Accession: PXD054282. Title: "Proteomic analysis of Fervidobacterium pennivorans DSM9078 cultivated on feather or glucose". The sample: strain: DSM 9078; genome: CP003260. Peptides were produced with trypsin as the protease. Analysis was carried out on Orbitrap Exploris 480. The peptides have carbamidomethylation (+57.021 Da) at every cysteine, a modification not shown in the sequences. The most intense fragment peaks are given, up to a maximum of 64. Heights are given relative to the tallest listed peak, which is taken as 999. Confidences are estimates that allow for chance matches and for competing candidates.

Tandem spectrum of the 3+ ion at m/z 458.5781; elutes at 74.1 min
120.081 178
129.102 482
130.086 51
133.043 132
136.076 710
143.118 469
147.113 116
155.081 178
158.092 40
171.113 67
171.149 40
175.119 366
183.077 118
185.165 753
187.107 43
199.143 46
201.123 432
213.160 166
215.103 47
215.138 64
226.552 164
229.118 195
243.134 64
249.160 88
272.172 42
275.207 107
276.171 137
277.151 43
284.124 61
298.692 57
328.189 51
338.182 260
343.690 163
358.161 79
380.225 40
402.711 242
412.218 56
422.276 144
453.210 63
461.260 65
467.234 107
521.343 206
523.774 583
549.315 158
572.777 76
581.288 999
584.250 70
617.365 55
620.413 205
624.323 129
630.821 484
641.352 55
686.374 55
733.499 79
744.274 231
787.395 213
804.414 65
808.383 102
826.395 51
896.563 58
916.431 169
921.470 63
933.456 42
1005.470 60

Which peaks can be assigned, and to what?
175.119 [y1 +R], 641.352 [y4 +YFR], 804.414 [y5 +Y], 402.711 [y5²⁺], 933.456 [y6 +E], 467.234 [y6²⁺], 523.774 [y7²⁺ +L], 581.288 [y8²⁺ +D], 630.821 [y9²⁺ +V], 213.160 [b2 +LV], 328.189 [b3 +D], 158.092 [y1-NH3], 461.260 [y3-NH3], 624.323 [y4-NH3], 787.395 [y5-NH3], 916.431 [y6-NH3], 572.777 [y8-NH3²⁺], 185.165 [a2], 187.107 [internal VD-CO], 201.123 [internal DL-CO], 215.103 [internal VD], 215.138 [internal LE-CO], 229.118 [internal DL], 243.134 [internal LE], 358.161 [internal DLE], 120.081 [F immonium], 136.076 [Y immonium]

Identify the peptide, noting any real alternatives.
{"LVDLEYYFRR": "99%"}